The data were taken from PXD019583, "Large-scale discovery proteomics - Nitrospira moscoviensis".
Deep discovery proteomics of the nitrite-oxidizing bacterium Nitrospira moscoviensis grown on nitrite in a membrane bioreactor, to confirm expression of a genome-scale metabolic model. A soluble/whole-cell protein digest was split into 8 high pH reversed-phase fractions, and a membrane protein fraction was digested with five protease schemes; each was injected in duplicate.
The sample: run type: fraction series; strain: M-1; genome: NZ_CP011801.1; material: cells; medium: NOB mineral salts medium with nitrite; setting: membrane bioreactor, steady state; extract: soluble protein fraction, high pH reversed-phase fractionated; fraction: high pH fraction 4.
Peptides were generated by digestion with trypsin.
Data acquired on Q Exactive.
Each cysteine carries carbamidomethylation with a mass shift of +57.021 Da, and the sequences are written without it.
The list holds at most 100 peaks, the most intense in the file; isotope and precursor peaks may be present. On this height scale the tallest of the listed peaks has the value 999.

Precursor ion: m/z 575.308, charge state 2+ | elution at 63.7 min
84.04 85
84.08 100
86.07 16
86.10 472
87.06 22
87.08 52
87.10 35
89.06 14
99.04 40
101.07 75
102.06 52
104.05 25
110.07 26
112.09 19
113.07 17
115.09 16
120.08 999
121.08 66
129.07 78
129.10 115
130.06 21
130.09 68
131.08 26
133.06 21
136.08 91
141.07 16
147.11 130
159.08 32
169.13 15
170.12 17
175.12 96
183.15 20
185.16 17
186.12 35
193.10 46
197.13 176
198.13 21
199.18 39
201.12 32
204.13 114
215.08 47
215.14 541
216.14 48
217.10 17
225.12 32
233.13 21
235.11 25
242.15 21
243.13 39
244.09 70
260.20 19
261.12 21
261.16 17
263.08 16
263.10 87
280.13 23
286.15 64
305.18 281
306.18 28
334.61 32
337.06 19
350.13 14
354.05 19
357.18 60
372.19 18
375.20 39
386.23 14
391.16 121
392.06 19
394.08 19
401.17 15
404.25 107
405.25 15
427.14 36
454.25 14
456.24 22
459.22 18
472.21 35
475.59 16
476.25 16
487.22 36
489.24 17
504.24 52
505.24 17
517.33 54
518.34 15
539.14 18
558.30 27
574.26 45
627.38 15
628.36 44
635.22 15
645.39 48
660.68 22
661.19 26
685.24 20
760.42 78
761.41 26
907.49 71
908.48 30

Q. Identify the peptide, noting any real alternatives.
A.
* EIFDQLVTGK - 99%

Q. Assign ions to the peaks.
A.
| m/z | ion |
|---|---|
| 147.11 | y1 |
| 204.13 | y2 |
| 305.18 | y3 |
| 404.25 | y4 |
| 517.33 | y5 |
| 645.39 | y6 |
| 760.42 | y7 |
| 907.49 | y8 |
| 454.25 | y8²⁺ |
| 243.13 | b2 |
| 129.10 | y1-H2O |
| 130.09 | y1-NH3 |
| 186.12 | y2-H2O |
| 386.23 | y4-H2O |
| 627.38 | y6-H2O |
| 628.36 | y6-NH3 |
| 225.12 | b2-H2O |
| 372.19 | b3-H2O |
| 487.22 | b4-H2O |
| 102.06 | a1 |
| 215.14 | a2 |
| 131.08 | int TG-CO |
| 141.07 | int TG-H2O |
| 159.08 | int TG |
| 201.12 | int VT |
| 235.11 | int FD-CO |
| 242.15 | int QL |
| 244.09 | int DQ |
| 263.10 | int FD |
| 357.18 | int DQL |
| 391.16 | int FDQ |
| 456.24 | int DQLV |
| 504.24 | int IFDQ |
| 84.04 | imm(E-H2O) |
| 84.08 | imm(K-NH3) |
| 86.10 | imm(L/I) |
| 101.07 | imm(Q) |
| 120.08 | imm(F) |
| 87.10 | imm(L/I) M+1 |
| 121.08 | imm(F) M+1 |
| 216.14 | a2 M+1 |
| 306.18 | y3 M+1 |
| 405.25 | y4 M+1 |
| 505.24 | int IFDQ M+1 |
| 518.34 | y5 M+1 |